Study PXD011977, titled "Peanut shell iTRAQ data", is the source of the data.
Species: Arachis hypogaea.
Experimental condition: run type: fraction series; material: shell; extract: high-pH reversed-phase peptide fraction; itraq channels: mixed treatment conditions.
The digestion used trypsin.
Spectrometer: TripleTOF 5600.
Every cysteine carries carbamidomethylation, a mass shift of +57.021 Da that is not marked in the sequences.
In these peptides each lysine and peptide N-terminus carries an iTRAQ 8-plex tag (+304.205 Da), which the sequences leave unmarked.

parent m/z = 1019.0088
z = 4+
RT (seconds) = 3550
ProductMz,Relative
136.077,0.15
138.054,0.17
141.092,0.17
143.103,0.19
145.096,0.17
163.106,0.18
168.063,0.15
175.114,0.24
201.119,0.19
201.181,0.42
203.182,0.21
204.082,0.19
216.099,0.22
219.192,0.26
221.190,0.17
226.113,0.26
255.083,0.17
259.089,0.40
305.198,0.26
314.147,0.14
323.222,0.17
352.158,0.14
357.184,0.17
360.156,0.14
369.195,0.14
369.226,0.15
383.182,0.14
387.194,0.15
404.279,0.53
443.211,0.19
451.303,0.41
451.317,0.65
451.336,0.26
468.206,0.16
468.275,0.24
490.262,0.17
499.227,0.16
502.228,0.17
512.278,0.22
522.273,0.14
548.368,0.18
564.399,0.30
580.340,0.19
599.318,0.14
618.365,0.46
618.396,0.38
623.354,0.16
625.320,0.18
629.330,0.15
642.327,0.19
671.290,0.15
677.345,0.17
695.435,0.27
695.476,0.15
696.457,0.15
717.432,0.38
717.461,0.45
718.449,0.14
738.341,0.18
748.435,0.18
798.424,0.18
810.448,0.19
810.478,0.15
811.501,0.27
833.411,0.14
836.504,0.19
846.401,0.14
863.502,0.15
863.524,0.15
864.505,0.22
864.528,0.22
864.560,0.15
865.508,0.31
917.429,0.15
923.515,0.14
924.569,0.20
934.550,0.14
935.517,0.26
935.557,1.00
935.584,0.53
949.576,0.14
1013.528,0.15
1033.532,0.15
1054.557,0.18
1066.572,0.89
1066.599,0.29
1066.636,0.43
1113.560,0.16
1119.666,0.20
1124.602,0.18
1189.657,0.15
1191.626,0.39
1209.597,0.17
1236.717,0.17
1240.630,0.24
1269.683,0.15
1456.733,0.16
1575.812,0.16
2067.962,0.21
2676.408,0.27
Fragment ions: 451.317 y1, 564.399 y2, 695.435 y3, 810.478 y4, 1269.683 y8, 1033.532 y15^2, 1240.630 y19^2, 404.279 b1, 618.365 b3, 717.432 b4, 864.505 b5, 935.557 b6, 1066.599 b7, 2676.408 b23, 1575.812 b13-18, 352.158 internal VDH, 360.156 internal MLD, 499.227 internal DHVF
Plausible peptides: {"VVDVFAMPQSGTGVSVEAVDHVFQTNMLDMLK": "fairly high, 90%"}
Calculated monoisotopic mass: 4072.0933 Da
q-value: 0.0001
Order taken from the database: V2-D3, P8-G13, V14-E17, A18-F23, T25-L28